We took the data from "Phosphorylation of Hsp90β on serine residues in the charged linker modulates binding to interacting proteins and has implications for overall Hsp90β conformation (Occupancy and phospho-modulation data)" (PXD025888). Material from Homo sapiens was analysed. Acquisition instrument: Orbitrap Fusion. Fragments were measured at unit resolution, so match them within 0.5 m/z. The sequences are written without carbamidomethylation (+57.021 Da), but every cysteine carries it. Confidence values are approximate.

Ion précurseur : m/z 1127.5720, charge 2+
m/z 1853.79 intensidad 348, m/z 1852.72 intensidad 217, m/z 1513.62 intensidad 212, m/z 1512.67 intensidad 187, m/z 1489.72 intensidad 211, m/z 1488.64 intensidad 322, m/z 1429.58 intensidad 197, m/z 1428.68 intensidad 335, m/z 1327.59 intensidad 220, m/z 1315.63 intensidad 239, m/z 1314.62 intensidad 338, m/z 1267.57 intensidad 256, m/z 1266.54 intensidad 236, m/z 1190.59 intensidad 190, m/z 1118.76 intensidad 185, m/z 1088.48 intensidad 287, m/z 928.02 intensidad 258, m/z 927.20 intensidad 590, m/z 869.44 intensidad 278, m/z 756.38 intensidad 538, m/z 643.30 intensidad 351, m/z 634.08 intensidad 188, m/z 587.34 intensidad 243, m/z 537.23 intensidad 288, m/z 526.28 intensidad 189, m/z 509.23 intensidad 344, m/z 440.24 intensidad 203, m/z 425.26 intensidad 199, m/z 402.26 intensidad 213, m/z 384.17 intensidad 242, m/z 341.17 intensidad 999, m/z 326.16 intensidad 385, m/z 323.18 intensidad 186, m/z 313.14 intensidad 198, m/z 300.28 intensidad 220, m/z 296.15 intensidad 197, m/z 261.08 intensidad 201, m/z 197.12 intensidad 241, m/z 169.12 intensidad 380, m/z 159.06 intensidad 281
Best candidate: no confident match